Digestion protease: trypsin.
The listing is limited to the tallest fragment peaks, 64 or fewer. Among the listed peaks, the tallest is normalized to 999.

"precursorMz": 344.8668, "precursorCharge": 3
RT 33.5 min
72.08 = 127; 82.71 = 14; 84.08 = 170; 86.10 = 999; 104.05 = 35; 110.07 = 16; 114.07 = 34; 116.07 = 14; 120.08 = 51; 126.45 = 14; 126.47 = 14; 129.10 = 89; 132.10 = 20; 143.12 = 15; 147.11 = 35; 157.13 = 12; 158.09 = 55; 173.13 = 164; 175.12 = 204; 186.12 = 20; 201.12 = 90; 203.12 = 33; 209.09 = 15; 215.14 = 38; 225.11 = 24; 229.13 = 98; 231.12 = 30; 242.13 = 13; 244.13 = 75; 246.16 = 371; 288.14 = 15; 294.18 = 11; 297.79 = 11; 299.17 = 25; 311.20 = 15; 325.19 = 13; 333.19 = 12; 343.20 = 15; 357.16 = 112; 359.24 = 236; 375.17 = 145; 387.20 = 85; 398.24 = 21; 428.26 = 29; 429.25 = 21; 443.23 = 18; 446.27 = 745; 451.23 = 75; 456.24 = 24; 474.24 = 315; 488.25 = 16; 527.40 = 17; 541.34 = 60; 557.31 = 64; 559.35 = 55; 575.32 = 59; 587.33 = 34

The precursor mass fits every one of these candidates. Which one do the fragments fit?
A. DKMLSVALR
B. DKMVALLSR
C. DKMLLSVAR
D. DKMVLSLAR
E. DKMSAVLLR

Option D, DKMVLSLAR. Count the b and y ions that match: 5 for A, 5 for B, 5 for C, 9 for D and 3 for E.

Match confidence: 99%
Fragment assignments:
imm. V 72.08
imm. K-NH3 84.08
imm. L/I 86.10
imm. M 104.05
y1-NH3 158.09
internal LS-CO 173.13
y1 175.12
internal LS 201.12
internal MV-CO 203.12
y2-NH3 229.13
internal MV 231.12
b2 244.13
y2 246.16
b3-H2O 357.16
y3 359.24
b3 375.17
y4-H2O 428.26
y4-NH3 429.25
y4 446.27
b4 474.24
y5-H2O 541.34
y5 559.35
b5 587.33